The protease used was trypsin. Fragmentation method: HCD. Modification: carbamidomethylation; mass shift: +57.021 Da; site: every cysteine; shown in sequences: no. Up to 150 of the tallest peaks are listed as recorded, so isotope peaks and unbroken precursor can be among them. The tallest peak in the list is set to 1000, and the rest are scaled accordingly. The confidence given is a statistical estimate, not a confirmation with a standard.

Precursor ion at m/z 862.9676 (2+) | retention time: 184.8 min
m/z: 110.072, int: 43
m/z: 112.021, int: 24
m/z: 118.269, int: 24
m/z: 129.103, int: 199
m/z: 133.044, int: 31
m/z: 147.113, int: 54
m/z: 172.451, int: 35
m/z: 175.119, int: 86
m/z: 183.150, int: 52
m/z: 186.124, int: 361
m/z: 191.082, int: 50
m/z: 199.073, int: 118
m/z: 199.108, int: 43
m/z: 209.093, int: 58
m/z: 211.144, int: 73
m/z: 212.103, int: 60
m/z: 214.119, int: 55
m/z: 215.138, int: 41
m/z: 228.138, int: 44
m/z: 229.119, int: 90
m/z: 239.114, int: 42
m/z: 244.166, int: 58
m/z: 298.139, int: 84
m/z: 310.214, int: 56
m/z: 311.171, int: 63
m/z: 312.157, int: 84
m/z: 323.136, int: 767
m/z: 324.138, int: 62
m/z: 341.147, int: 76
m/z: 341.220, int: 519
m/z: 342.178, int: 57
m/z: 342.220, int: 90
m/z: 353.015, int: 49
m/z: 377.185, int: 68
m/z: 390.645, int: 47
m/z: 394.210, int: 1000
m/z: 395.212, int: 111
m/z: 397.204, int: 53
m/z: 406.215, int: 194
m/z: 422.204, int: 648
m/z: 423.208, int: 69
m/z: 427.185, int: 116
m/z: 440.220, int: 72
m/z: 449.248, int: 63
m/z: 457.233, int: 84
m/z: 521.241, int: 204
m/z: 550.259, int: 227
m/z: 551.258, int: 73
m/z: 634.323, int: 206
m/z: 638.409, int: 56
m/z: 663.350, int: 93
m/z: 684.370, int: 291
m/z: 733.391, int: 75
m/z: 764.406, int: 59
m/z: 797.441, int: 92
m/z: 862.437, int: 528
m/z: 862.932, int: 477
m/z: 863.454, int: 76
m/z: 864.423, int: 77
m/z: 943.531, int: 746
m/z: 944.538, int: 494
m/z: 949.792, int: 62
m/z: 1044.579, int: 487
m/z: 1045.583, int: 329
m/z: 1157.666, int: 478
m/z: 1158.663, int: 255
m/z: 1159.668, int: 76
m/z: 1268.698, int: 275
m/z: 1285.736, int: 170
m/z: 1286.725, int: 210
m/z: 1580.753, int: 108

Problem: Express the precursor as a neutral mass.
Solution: That works out to 1723.921 Da: (m/z − 1.00728) × 2.

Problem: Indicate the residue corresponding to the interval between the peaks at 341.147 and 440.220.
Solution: The peaks are 99.073 apart, matching valine (V) with residue mass 99.068.

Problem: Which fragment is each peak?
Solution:
  129.103 y1-H2O
  133.044 imm. C(cam)
  147.113 y1
  183.150 internal-PL-CO
  186.124 internal-NV-CO
  199.108 a2
  209.093 b2-H2O
  211.144 internal-PL
  212.103 internal-PN
  214.119 internal-NV
  215.138 internal-LT
  229.119 internal-ID
  310.214 internal-PLV
  311.171 internal-PNV
  323.136 b3-H2O
  324.138 b3-H2O isotope
  341.147 b3
  341.220 internal-VQL
  342.178 internal-NVQ
  342.220 internal-VQL isotope
  406.215 y3
  422.204 b4-H2O
  423.208 b4-H2O isotope
  440.220 b4
  521.241 y4
  550.259 b5-H2O
  551.258 b5-H2O isotope
  634.323 y5
  663.350 b6-H2O
  733.391 y6
  764.406 b7-H2O
  943.531 y8
  944.538 y8 isotope
  1044.579 y9
  1045.583 y9 isotope
  1157.666 y10
  1158.663 y10 isotope
  1159.668 y10 2nd isotope
  1268.698 y11-NH3
  1285.736 y11

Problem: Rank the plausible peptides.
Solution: EPNVQLTPLVIDCVK
Estimated probability: 99%

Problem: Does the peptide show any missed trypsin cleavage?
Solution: None.

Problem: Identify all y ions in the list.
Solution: y1, y3, y4, y5, y6, y8, y9, y10 and y11.